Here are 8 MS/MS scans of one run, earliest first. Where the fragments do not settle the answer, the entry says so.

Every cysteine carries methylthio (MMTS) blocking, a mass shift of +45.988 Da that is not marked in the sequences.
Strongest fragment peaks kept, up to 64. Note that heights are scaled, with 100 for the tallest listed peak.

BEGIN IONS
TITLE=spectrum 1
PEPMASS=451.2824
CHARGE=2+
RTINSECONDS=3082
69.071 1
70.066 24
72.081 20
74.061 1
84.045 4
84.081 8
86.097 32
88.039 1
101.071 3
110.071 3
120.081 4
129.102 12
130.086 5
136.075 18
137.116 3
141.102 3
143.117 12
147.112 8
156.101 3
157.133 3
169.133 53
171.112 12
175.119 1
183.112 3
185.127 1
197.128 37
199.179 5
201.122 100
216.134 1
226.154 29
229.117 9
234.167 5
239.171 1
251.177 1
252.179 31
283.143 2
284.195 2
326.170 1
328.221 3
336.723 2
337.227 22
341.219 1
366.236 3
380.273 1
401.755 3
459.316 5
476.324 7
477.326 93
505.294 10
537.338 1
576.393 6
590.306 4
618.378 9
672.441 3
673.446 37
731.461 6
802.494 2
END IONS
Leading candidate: GLILRW[+15.9949]K
Match probability: 40%
Measured neutral mass: 900.550 Da
Ion assignments: 147.112 y_1; 505.294 y_3; 618.378 y_4; 731.461 y_5; 366.236 y_5^2; 171.112 b_2; 284.195 b_3; 129.102 y_1-H2O; 130.086 y_1-NH3; 143.117 a_2; 84.081 immonium K-NH3; 86.097 immonium L/I

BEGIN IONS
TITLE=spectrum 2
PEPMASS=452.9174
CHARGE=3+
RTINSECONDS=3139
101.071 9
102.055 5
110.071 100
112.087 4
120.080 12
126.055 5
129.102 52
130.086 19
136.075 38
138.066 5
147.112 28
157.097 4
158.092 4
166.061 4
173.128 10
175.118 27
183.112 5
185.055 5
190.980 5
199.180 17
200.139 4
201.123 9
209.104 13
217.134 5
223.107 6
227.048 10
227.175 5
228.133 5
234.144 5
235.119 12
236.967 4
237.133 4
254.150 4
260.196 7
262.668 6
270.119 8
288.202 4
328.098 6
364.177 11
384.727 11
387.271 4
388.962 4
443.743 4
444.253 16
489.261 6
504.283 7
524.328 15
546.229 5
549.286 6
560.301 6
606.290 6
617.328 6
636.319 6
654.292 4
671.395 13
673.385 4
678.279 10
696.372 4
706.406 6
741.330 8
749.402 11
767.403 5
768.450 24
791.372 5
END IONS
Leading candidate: HPAHLQLAN[+0.9840]NLK
Match probability: 45%
Also possible: HPAHLQLANN[+0.9840]LK (45%)
Same sequence; the site is what is uncertain.
Protein: Methionine--tRNA ligase, cytoplasmic (MES1, P00958)
Location: 13-24
Measured neutral mass: 1355.730 Da
Ion assignments, taking the likeliest candidate: 147.112 y_1; 260.196 y_2; 489.261 y_4; 560.301 y_5; 673.385 y_6; 235.119 b_2; 129.102 y_1-H2O; 130.086 y_1-NH3; 101.071 immonium Q; 110.071 immonium H

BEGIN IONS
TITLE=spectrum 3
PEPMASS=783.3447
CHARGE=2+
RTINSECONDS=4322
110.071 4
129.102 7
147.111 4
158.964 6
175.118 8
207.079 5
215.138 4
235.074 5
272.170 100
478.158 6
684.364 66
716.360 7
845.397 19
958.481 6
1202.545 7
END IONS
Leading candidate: M[+15.9949]SQDEIESIEDPR isolated at M+1
Match probability: 99%
Protein: Ribosome assembly protein 1 (RIA1, P53893)
Location: 928-940
Measured neutral mass: 1564.675 Da (M+1 peak)
Residues whose order the peaks leave open: M1-S2, S8-D11
Ion assignments: 175.118 y_1; 272.170 y_2; 716.360 y_6; 845.397 y_7; 958.481 y_8; 1202.545 y_10; 235.074 b_2; 478.158 b_4; 207.079 a_2

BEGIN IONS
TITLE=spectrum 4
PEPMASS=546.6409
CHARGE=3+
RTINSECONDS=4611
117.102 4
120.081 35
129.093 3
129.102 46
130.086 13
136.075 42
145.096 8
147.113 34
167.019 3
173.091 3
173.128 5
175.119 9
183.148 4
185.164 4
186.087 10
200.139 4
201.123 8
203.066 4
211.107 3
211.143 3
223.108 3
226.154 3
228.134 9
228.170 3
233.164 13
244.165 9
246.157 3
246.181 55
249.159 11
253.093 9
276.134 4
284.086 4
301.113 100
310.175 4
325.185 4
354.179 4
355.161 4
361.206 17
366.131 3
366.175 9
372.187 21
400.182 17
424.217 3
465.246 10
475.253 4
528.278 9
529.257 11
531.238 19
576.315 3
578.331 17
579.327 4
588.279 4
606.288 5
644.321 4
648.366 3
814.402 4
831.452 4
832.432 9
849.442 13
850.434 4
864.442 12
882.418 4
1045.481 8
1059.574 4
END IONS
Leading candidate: IVHDIPINSEKFPK isolated at M+1
Match probability: 90%
Protein: ATP-dependent RNA helicase DBP7 (DBP7, P36120)
Location: 327-340
Measured neutral mass: 1636.901 Da (M+1 peak)
Residues whose order the peaks leave open: I1-D4, P6-I7, N8-S9, E10-F12
Ion assignments: 147.113 y_1; 244.165 y_2; 648.366 y_5; 849.442 y_7; 1059.574 y_9; 465.246 b_4; 578.331 b_5; 129.102 y_1-H2O; 130.086 y_1-NH3; 226.154 y_2-H2O; 832.432 y_7-NH3; 185.164 a_2; 325.185 internal-PIN; 366.175 internal-HDI; 120.081 immonium F

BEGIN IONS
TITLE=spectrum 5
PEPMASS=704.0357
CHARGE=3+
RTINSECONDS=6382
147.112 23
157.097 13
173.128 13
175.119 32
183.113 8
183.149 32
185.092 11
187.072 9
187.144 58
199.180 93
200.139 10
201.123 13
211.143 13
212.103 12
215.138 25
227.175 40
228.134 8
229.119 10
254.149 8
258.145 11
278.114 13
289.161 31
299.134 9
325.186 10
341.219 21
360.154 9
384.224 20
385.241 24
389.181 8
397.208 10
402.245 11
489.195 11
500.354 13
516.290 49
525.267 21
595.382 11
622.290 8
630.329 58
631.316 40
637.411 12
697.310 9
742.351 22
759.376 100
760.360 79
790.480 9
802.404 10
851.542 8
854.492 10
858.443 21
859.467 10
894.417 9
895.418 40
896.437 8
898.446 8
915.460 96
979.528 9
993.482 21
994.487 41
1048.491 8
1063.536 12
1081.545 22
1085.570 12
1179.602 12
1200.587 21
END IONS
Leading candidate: IIGTPIGEQN[+0.9840]GLGVENNINR isolated at M+1
Match probability: 90%
Protein: pH-response regulator protein palF/RIM8 (RIM8, P53179)
Location: 388-407
Measured neutral mass: 2109.085 Da (M+1 peak)
Residues whose order the peaks leave open: G3-T4, P5-I6, G7-Q9
Ion assignments: 175.119 y_1; 289.161 y_2; 402.245 y_3; 516.290 y_4; 630.329 y_5; 759.376 y_6; 858.443 y_7; 915.460 y_8; 1085.570 y_10; 1200.587 y_11; 227.175 b_2; 385.241 b_4; 595.382 b_6; 1081.545 b_11; 742.351 y_6-NH3; 898.446 y_8-NH3; 1063.536 b_11-H2O; 199.180 a_2; 157.097 internal-GV; 183.149 internal-PI-CO; 187.072 internal-GE; 200.139 internal-NI-CO; 201.123 internal-VE-CO; 211.143 internal-PI; 228.134 internal-NI; 229.119 internal-VE; 397.208 internal-PIGE; 525.267 internal-PIGEQ

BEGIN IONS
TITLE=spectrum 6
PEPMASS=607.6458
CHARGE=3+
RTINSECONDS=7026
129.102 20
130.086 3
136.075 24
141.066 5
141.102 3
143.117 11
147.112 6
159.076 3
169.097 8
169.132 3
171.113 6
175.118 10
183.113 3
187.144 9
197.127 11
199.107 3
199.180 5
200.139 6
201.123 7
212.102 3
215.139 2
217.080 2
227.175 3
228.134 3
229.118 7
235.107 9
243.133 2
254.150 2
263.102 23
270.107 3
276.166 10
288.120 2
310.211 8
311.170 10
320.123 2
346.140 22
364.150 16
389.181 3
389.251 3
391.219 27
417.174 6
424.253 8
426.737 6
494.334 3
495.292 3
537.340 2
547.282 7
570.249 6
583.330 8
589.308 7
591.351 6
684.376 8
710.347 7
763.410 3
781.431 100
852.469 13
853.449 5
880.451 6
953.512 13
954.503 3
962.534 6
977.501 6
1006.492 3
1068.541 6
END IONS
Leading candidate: GTGLGIESVYFEYEKK isolated at M+1
Match probability: 45%
Measured neutral mass: 1819.916 Da (M+1 peak)
Ion assignments: 147.112 y_1; 1006.492 y_7; 159.076 b_2; 977.501 b_10; 129.102 y_1-H2O; 130.086 y_1-NH3; 141.066 b_2-H2O; 311.170 b_4-H2O; 136.075 immonium Y

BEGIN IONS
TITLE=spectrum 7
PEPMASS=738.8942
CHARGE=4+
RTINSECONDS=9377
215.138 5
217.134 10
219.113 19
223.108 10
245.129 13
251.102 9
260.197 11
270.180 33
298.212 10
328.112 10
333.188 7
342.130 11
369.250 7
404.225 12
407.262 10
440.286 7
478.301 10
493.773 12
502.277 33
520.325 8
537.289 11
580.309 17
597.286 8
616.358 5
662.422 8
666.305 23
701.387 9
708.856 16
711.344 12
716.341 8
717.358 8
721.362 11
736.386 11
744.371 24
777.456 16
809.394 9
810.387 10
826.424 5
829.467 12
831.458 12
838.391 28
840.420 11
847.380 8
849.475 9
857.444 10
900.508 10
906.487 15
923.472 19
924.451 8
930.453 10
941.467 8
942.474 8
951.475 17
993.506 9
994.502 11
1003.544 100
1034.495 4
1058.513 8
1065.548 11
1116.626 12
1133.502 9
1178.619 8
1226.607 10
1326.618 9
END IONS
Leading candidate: GVLLHESIHSVEDAYGKLPEDALAFLK isolated at M+1
Match probability: 99%
Protein: tRNA (guanine(37)-N(1))-methyltransferase (TRM5, P38793)
Location: 112-138
Measured neutral mass: 2951.548 Da (M+1 peak)
Residues whose order the peaks leave open: G1-L3, L4-H5, E6-S7, V11-D13, Y15-K17, A22-L23, L26-K27
Ion assignments: 260.197 y_2; 407.262 y_3; 478.301 y_4; 662.422 y_6; 777.456 y_7; 906.487 y_8; 1003.544 y_9; 502.277 y_9^2; 1116.626 y_10; 270.180 b_3; 520.325 b_5; 736.386 b_7; 849.475 b_8; 493.773 b_9^2; 537.289 b_10^2; 708.856 b_13^2; 744.371 b_14^2; 831.458 b_8-H2O; 219.113 internal-AF; 342.130 internal-PED; 597.286 internal-PEDALA

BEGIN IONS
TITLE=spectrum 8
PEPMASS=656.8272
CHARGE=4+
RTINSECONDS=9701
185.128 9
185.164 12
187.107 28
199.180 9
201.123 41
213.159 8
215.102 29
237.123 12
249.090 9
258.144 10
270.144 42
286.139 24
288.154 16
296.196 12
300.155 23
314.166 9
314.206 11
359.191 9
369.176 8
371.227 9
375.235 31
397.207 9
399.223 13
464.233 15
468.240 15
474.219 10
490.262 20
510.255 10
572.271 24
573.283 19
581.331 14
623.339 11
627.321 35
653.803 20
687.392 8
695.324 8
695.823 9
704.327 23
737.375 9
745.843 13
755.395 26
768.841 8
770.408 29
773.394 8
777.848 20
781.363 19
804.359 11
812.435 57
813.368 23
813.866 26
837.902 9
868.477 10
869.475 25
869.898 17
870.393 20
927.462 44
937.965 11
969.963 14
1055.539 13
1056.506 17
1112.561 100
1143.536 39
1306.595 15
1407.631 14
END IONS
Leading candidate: SSLADVLSILAM[+15.9949]TYSEN[+0.9840]GKHDSLR
Match probability: 99%
Protein: 26S proteasome regulatory subunit RPN1 (RPN1, P38764)
Location: 113-136
Measured neutral mass: 2623.280 Da
Residues whose order the peaks leave open: S1-L3, G18-K19, S22-R24
Ion assignments: 375.235 y_3; 490.262 y_4; 627.321 y_5; 314.166 y_5^2; 812.435 y_7; 927.462 y_8; 464.233 y_8^2; 1056.506 y_9; 1143.536 y_10; 572.271 y_10^2; 1306.595 y_11; 653.803 y_11^2; 1407.631 y_12; 704.327 y_12^2; 777.848 y_13^2; 813.368 y_14^2; 869.898 y_15^2; 969.963 y_17^2; 288.154 b_3; 359.191 b_4; 474.219 b_5; 573.283 b_6; 773.394 b_8; 237.123 y_4-NH3^2; 695.324 y_12-H2O^2; 695.823 y_12-NH3^2; 745.843 y_13-CH4SO^2; 768.841 y_13-H2O^2; 781.363 y_14-CH4SO^2; 804.359 y_14-H2O^2; 837.902 y_15-CH4SO^2; 937.965 y_17-CH4SO^2; 270.144 b_3-H2O; 755.395 b_8-H2O; 868.477 b_9-H2O; 185.128 internal-LA; 185.164 internal-VL-CO; 187.107 internal-DV-CO; 201.123 internal-SL; 213.159 internal-VL; 215.102 internal-DV; 249.090 internal-M[+15.9949]T; 286.139 internal-ADV; 296.196 internal-LSI-H2O; 300.155 internal-LAD; 314.206 internal-LSI; 399.223 internal-LADV; 813.866 y_14^2 M+1; 870.393 y_15^2 M+1

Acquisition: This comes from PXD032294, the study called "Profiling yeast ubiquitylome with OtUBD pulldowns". Organism: Saccharomyces cerevisiae. Recorded for this sample: material: whole cell lysate, affinity pulldown eluate; medium: YPD; time: mid-exponential phase. Proteolysis: trypsin. MS instrument: Q Exactive.